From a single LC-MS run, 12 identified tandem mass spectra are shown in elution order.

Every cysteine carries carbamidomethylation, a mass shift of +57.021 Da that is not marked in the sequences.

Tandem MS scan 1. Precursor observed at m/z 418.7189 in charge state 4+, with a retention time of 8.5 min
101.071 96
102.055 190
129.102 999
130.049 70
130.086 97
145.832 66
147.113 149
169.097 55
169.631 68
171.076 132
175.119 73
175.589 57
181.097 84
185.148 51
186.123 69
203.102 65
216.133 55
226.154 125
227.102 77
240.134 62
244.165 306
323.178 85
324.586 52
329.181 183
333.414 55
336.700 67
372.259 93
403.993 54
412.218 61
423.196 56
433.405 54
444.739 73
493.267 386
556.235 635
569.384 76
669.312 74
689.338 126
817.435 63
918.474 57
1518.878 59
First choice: ESGKGDLPAKDSDKPK
Estimated probability: 0.90
Theoretical neutral mass: 1670.8475 Da
Explained intensity: 70%
Backbone bonds with an ion: 7 of 15
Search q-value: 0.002
Neutral mass: 1670.846 Da
Assigned peaks: 129.102 y1-H2O; 556.235 b6-H2O; 493.267 y9 2+; 244.165 y2; 102.055 a1; 329.181 y9 3+; 147.113 y1; 689.338 y6; 226.154 y2-H2O; 130.086 y1-NH3; 372.259 y3; 669.312 b7-H2O; 444.739 y8 2+; 186.123 int GK; 817.435 y7; 412.218 int PAKD; 169.097 int PA

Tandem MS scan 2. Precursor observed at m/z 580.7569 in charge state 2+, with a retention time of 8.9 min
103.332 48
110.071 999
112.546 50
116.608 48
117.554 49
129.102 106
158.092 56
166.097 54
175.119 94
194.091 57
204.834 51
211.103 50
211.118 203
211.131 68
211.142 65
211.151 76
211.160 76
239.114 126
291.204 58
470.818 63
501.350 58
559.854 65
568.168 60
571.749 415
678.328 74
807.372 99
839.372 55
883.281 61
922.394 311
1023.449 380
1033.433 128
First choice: HTDENNFQR
Estimated probability: 0.99
Theoretical neutral mass: 1159.5006 Da
Explained intensity: 67%
Backbone bonds with an ion: 5 of 8
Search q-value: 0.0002
Neutral mass: 1159.499 Da
Assigned peaks: 110.071 imm. H; 571.749 p-H2O 2+; 1023.449 y8; 922.394 y7; 211.118 a2; 239.114 b2; 807.372 y6; 175.119 y1; 678.328 y5; 158.092 y1-NH3

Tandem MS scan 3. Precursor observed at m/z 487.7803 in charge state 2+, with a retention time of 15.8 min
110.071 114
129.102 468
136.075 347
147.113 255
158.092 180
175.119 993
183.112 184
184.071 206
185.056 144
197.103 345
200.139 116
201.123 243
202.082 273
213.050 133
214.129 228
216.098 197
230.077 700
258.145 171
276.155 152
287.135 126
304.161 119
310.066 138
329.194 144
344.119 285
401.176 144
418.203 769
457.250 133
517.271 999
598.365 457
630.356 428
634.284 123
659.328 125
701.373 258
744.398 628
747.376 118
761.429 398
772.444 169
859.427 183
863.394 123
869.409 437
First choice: GRYPVGAVR
Estimated probability: 0.98
Theoretical neutral mass: 973.5457 Da
Explained intensity: 33%
Backbone bonds with an ion: 4 of 8
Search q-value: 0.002
Neutral mass: 973.546 Da
Assigned peaks: 175.119 y1; 744.398 y7-NH3; 598.365 y6; 761.429 y7; 136.075 imm. Y; 197.103 b2-NH3; 701.373 b7; 214.129 b2; 158.092 y1-NH3
Looks chimeric with: NDNLVNER (2+, m/z 487.24): 230.077 b2; 304.161 y2; 344.119 b3; 418.203 y3; 517.271 y4; 630.356 y5; 859.427 y7

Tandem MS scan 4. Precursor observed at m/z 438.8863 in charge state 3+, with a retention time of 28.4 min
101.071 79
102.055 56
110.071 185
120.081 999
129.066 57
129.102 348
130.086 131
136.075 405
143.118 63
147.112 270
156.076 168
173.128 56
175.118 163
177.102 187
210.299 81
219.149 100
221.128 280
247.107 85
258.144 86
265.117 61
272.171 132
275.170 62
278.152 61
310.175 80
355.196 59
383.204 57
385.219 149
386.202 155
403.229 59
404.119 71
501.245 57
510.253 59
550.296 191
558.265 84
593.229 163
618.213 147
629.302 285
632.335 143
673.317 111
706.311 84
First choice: NGEHVDLFQQK
Estimated probability: 0.90
Theoretical neutral mass: 1313.6364 Da
Explained intensity: 46%
Backbone bonds with an ion: 4 of 10
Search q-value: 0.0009
Neutral mass: 1313.637 Da
Assigned peaks: 120.081 imm. F; 129.102 y1-H2O; 147.112 y1; 550.296 y4; 110.071 imm. H; 386.202 y3-NH3; 385.219 y3-H2O; 130.086 y1-NH3; 258.144 y2-NH3; 101.071 imm. Q; 275.170 y2; 403.229 y3; 102.055 imm. E

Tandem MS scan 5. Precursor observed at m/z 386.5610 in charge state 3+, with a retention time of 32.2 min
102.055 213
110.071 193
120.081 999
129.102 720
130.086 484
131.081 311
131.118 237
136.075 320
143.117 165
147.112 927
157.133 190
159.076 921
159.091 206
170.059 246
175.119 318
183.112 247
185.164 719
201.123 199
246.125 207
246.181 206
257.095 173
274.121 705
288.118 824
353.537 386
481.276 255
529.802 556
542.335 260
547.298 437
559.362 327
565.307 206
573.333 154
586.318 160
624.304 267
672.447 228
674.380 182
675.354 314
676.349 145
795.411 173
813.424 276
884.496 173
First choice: VPVRPDFTVK
Estimated probability: 0.90
Theoretical neutral mass: 1156.6604 Da
Explained intensity: 33%
Backbone bonds with an ion: 4 of 9
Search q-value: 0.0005
Neutral mass: 1156.661 Da
Assigned peaks: 120.081 imm. F; 147.112 y1; 129.102 y1-H2O; 529.802 y9 2+; 130.086 y1-NH3; 353.537 y9 3+; 481.276 y8 2+; 565.307 int PVRPD; 246.181 y2

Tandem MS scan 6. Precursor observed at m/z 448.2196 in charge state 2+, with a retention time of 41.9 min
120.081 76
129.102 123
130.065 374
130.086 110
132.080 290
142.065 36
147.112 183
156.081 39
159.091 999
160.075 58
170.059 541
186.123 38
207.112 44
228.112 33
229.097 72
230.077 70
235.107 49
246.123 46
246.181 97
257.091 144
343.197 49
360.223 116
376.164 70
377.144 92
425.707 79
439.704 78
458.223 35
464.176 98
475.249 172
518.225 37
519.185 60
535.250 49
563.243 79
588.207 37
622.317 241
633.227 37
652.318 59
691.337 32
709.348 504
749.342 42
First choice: WSFDNVK
Estimated probability: 0.99
Theoretical neutral mass: 894.4236 Da
Explained intensity: 60%
Backbone bonds with an ion: 6 of 6
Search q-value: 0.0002
Neutral mass: 894.425 Da
Assigned peaks: 159.091 imm. W; 709.348 y6; 622.317 y5; 147.112 y1; 475.249 y4; 129.102 y1-H2O; 360.223 y3; 130.086 y1-NH3; 464.176 int SFDN; 246.181 y2; 377.144 int FDN; 439.704 p-NH3 2+; 120.081 imm. F; 230.077 int DN; 343.197 y3-NH3; 235.107 int SF; 246.123 a2; 207.112 int SF-CO; 633.227 b5-NH3; 458.223 y4-NH3; 691.337 y6-H2O

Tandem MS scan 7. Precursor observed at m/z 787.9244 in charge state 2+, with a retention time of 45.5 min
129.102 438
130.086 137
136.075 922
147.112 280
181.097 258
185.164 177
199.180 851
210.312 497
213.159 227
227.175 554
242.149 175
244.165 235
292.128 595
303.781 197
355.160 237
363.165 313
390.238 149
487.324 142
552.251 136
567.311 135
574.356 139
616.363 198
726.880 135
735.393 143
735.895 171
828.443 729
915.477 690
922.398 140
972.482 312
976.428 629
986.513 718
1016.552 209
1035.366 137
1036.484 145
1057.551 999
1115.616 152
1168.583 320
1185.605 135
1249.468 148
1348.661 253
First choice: IIYQAASPDEGALVK
Estimated probability: 0.99
Theoretical neutral mass: 1573.8352 Da
Explained intensity: 68%
Backbone bonds with an ion: 9 of 14
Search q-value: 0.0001
Neutral mass: 1573.834 Da
Assigned peaks: 1057.551 y11; 136.075 imm. Y; 199.180 a2; 828.443 y8; 986.513 y10; 915.477 y9; 292.128 int YQ; 227.175 b2; 129.102 y1-H2O; 1168.583 y12-NH3; 363.165 int YQA; 147.112 y1; 1348.661 y13; 213.159 int LV; 616.363 y6; 185.164 int LV-CO; 242.149 int GAL; 390.238 b3; 487.324 y5; 130.086 y1-NH3; 1185.605 y12

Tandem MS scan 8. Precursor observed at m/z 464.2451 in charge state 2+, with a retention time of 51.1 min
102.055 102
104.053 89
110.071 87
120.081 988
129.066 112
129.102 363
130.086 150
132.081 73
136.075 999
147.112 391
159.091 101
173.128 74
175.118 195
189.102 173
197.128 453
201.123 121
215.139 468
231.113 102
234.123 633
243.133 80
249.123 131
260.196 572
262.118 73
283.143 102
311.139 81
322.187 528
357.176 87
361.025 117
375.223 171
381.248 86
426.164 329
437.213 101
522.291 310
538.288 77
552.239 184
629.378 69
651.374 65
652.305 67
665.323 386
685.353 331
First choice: EIYFDIK
Estimated probability: 0.95
Theoretical neutral mass: 926.4749 Da
Explained intensity: 57%
Backbone bonds with an ion: 5 of 6
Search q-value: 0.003
Neutral mass: 926.476 Da
Assigned peaks: 136.075 imm. Y; 120.081 imm. F; 260.196 y2; 215.139 a2; 147.112 y1; 129.102 y1-H2O; 685.353 y5; 426.164 int YFD; 522.291 y4; 375.223 y3; 130.086 y1-NH3; 283.143 int YF-CO; 102.055 a1; 311.139 int YF; 243.133 b2

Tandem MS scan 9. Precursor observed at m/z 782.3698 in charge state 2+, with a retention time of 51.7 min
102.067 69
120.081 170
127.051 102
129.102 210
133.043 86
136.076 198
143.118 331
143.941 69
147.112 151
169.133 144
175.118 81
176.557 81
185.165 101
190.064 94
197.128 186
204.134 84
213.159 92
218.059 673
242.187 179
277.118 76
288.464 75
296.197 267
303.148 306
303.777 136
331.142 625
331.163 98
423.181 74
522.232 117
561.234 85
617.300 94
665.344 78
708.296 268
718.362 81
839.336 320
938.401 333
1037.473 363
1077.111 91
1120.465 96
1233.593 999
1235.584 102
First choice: CGIPVVVMGETGCGK
Estimated probability: 0.99
Theoretical neutral mass: 1562.7255 Da
Explained intensity: 68%
Backbone bonds with an ion: 9 of 14
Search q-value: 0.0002
Neutral mass: 1562.725 Da
Assigned peaks: 1233.593 y12; 218.059 b2; 331.142 b3; 1037.473 y10; 938.401 y9; 839.336 y8; 303.148 a3; 708.296 y7; 296.197 int PVV; 129.102 y1-H2O; 197.128 int PV; 147.112 y1; 169.133 int PV-CO; 522.232 y5; 617.300 y12 2+; 190.064 a2; 133.043 a1; 204.134 y2

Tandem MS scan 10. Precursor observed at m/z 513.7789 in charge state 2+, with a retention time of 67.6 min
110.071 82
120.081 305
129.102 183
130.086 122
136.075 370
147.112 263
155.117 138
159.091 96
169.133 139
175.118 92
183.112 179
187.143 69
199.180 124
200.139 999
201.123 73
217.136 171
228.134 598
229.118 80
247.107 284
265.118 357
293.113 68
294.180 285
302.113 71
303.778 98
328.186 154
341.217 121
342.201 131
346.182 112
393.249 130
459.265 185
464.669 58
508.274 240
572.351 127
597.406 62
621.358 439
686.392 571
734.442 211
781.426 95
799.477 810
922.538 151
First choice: EYILDVFK
Estimated probability: 0.99
Theoretical neutral mass: 1025.5433 Da
Explained intensity: 37%
Backbone bonds with an ion: 6 of 7
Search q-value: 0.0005
Neutral mass: 1025.543 Da
Assigned peaks: 621.358 y5; 136.075 imm. Y; 265.118 a2; 120.081 imm. F; 294.180 y2; 147.112 y1; 508.274 y4; 734.442 y6; 129.102 y1-H2O; 328.186 int LDV; 342.201 int ILD; 393.249 y3; 130.086 y1-NH3; 293.113 b2
Looks chimeric with: NIINILNGR (2+, m/z 513.81): 175.118 y1; 228.134 b2; 341.217 b3; 346.182 y3; 459.265 y4; 572.351 y5; 686.392 y6; 799.477 y7

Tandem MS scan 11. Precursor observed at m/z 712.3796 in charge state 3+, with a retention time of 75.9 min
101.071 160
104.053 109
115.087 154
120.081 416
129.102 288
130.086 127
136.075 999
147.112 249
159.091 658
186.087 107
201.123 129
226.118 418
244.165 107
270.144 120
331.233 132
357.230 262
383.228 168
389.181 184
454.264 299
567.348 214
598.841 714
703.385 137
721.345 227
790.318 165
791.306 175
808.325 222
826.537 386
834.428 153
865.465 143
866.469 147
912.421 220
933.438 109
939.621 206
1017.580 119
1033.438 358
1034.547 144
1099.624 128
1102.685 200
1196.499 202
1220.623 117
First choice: MGFAGNTEPQYIIPTAIAIK
Estimated probability: 0.90
Theoretical neutral mass: 2134.1133 Da
Explained intensity: 63%
Backbone bonds with an ion: 7 of 19
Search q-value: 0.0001
Neutral mass: 2134.117 Da
Assigned peaks: 136.075 imm. Y; 226.118 int PQ; 120.081 imm. F; 826.537 y8; 1033.438 b10; 454.264 int PTAIA; 129.102 y1-H2O; 357.230 y7 2+; 147.112 y1; 808.325 b8; 567.348 int PTAIAI; 939.621 y9; 1196.499 b11; 1102.685 y10; 389.181 int PQY; 791.306 b8-NH3; 383.228 int IPTA; 790.318 b8-H2O; 101.071 imm. Q; 331.233 y3; 130.086 y1-NH3; 270.144 int PTA; 104.053 imm. M

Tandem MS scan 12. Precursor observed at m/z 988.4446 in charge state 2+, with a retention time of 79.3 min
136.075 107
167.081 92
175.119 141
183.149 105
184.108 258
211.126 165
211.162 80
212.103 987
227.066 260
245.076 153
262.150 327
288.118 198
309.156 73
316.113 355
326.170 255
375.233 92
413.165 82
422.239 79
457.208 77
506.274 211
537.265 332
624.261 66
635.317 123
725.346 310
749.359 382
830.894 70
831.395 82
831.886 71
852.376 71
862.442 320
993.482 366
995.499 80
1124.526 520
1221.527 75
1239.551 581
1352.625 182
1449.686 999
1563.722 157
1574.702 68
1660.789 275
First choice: (+42.01)-SDAPNPLDMMINEMISR
Estimated probability: 0.90
Theoretical neutral mass: 1974.8849 Da
Explained intensity: 91%
Backbone bonds with an ion: 15 of 16
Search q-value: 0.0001
Neutral mass: 1974.875 Da
Assigned peaks: 1449.686 y12; 212.103 int PN; 1239.551 y10; 1124.526 y9; 749.359 y6; 993.482 y8; 316.113 b3; 537.265 int PNPLD; 262.150 y2; 862.442 y7; 725.346 y12 2+; 1660.789 y14; 227.066 b2-H2O; 184.108 int PN-CO; 326.170 int PLD; 506.274 y4; 288.118 a3; 1352.625 y11; 1563.722 y13; 245.076 b2; 175.119 y1; 635.317 y5; 375.233 y3; 413.165 b4; 831.395 y14 2+ isotope; 422.239 int PNPL; 457.208 int PLDM; 309.156 int PNP; 852.376 b8; 830.894 y14 2+; 624.261 b6

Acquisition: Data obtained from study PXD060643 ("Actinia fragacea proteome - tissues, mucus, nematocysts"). The biological material was derived from Actinia fragacea. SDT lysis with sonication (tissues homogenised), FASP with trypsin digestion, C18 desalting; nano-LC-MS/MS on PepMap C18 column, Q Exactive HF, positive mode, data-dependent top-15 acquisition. Conditions of this sample: material: nematocysts; extract: SDT buffer protein extract, trypsin digest. The protease used was trypsin. Acquired on Q Exactive HF.